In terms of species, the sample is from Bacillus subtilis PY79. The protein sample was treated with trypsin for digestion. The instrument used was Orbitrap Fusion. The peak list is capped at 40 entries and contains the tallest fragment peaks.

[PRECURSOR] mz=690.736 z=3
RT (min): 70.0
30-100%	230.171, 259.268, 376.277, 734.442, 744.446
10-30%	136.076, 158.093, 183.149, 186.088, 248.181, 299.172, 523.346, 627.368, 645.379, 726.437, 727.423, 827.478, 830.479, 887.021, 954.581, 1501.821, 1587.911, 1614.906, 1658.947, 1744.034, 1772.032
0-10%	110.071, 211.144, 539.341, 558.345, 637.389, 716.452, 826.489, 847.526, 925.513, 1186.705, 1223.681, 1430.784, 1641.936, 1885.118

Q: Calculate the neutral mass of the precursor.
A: (m/z − 1.00728) × 3 = 2069.186 Da.

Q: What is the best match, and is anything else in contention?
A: NAIIATGSRPIELPNFK[TMT6plex]
Match probability: 99%

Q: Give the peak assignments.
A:
y1	376.28
y2	523.35
y3	637.39
y4	734.44
y5	847.53
y8	1186.71
y12	1587.91
y13	1658.95
y14	1772.03
y15	1885.12
b2	186.09
b3	299.17
b12	1223.68
a2	158.09
tag ion	230.17

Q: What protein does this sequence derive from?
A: Dihydrolipoyl dehydrogenase (pdhD, P21880), residues 142 to 158.